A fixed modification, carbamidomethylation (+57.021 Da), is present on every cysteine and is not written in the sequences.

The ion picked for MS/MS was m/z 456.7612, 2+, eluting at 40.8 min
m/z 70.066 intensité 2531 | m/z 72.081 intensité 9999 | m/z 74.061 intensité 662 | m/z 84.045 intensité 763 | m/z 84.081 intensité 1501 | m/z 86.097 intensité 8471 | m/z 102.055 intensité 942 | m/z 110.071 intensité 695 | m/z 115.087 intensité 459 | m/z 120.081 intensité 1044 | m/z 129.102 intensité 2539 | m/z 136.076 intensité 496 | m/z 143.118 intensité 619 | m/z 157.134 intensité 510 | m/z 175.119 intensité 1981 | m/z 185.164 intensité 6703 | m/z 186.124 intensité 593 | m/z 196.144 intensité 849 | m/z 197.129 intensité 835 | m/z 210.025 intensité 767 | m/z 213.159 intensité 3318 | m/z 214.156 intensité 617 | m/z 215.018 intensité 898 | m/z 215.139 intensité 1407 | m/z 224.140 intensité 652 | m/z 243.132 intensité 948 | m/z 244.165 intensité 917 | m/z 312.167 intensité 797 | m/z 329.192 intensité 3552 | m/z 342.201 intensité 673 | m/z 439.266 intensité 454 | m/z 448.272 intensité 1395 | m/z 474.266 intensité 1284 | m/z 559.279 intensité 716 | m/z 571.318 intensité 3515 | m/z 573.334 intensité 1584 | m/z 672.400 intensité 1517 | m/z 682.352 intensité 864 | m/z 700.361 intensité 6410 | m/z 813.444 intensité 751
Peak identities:
ion	m/z
y1	175.119
y3	329.192
y5	571.318
y6	700.361
y7	813.444
b2	213.159
b3	342.201
y3-NH3	312.167
y6-H2O	682.352
a2	185.164
internal LE-CO	215.139
internal LE	243.132
imm. P	70.066
imm. V	72.081
imm. E-H2O	84.045
imm. L/I	86.097
imm. E	102.055
Shortlist:
#1 VLELEPGR, almost certain, 99%
Calculated monoisotopic mass: 911.5076 Da | Share of listed intensity explained: 71% | Cleavages seen: 5 of 7 | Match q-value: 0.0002 | Protein match: Activator of HSP90 ATPase (RAM_24030, A0A9R0UA29) | Location: 58-65 | Precursor neutral mass: 911.508 Da | Order not fixed by the main ion series: L4-E5, P6-G7

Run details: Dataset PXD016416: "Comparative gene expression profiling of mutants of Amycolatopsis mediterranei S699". Sample organism: Amycolatopsis mediterranei S699. Conditions of this sample: material: cells. Proteins were cut into peptides with trypsin. Acquisition instrument: Q Exactive.